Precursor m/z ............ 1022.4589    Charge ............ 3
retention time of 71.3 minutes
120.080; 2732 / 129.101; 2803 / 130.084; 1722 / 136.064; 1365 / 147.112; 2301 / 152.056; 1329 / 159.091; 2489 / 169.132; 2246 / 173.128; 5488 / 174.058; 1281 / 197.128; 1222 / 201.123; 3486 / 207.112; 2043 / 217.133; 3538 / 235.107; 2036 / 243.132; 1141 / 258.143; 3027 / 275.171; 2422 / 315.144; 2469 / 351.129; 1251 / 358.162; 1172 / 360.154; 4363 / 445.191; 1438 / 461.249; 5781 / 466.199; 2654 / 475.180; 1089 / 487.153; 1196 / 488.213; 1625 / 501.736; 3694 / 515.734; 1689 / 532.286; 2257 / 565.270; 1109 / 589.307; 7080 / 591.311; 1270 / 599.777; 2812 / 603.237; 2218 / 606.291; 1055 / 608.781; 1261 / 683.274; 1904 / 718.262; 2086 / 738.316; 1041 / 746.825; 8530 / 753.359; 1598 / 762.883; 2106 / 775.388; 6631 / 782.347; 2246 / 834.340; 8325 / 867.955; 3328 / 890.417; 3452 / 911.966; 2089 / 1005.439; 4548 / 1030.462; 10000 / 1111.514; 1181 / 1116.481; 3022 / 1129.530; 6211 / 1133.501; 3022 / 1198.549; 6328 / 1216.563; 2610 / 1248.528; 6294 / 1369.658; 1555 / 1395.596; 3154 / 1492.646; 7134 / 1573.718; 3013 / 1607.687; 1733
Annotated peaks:
- y1, 147.11
- y2, 275.17
- y3, 461.25
- y4, 532.29
- y5, 589.31
- y6, 775.39
- y7, 890.42
- y8, 1005.44
- y9, 1133.50
- y10, 1248.53
- y11, 1395.60
- y12, 1492.65
- y12^2+, 746.83
- y13, 1607.69
- b2, 235.11
- b5, 591.31
- b6, 834.34
- b7^2+, 466.20
- b8, 1030.46
- b8^2+, 515.73
- b9, 1129.53
- b9^2+, 565.27
- b10, 1216.56
- b10^2+, 608.78
- b13, 1573.72
- y1-H2O, 129.10
- y1-NH3, 130.08
- y2-NH3, 258.14
- y9-NH3, 1116.48
- y12-NH3^2+, 738.32
- b9-H2O, 1111.51
- b10-H2O, 1198.55
- b10-H2O^2+, 599.78
- a2, 207.11
- PV-CO internal, 169.13
- SI-CO internal, 173.13
- PV internal, 197.13
- SI internal, 201.12
- IE internal, 243.13
- WQ internal, 315.14
- IED internal, 358.16
- DPF internal, 360.15
- SIED internal, 445.19
- DPFD internal, 475.18
- PFDQ internal, 488.21
- PFDQD internal, 603.24
- PFDQDD internal, 718.26
- imm(F), 120.08
- imm(W), 159.09
Sequence: SFIKDY(ph)PVVSIEDPFDQDDWGAWQK - very strong
Precursor mass error: +0.5 ppm
Explained intensity: 85%
Cleavages seen: 20 of 24
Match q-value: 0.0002
Protein's organism: Homo sapiens

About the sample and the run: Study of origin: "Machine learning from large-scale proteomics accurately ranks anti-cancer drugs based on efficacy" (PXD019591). In terms of species, the sample is from Homo sapiens. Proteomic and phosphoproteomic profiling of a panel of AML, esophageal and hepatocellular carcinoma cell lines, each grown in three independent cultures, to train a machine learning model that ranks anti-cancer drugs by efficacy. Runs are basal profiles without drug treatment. The sample: material: cancer cell line. Protein cleavage by trypsin. Data acquired on Q Exactive Plus.